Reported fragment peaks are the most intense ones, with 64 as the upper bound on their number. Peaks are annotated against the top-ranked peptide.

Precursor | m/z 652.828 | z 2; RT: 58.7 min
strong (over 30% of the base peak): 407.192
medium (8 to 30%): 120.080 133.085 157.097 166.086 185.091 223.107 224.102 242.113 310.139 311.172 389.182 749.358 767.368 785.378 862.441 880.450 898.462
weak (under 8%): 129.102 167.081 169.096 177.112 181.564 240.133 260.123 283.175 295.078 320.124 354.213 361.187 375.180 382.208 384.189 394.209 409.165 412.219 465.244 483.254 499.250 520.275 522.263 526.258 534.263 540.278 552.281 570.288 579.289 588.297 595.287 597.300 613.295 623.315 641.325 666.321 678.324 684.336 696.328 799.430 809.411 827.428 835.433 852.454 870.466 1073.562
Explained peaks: 120.080 imm F | 157.097 PS-CO internal | 166.086 y1 | 167.081 PS-H2O internal | 169.096 b2 | 185.091 PS internal | 223.107 y2 | 224.102 PSG-H2O internal | 240.133 b3 | 242.113 PSG internal | 283.175 a4 | 310.139 y3 | 311.172 b4 | 354.213 a5 | 382.208 b5 | 389.182 y4-H2O | 407.192 y4 | 412.219 PAAAT internal | 465.244 b6-H2O | 483.254 b6 | 520.275 y5 | 522.263 b7-H2O | 540.278 b7 | 579.289 b8-H2O | 597.300 b8 | 666.321 b9-H2O | 684.336 b9 | 767.368 b10-H2O | 785.378 b10 | 870.466 a11 | 880.450 b11-H2O | 898.462 b11
Assignment: APAAATGGSTLPSGF
Confidence: confident, 99%
Mods: none | Molecular formula: C57H89N15O20 | Theoretical neutral mass: 1303.6408 Da | Explained intensity: 72% | Backbone bonds with an ion: 13 of 14 | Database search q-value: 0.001 | Protein match: Myelin and lymphocyte protein (MAL, P21145) | Measured neutral mass: 1303.641 Da

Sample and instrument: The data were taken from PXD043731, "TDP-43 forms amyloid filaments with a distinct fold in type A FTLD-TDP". Sample species: Homo sapiens. The peptides come from proteins digested with chymotrypsin. Data were collected with HCD fragmentation on Orbitrap Eclipse.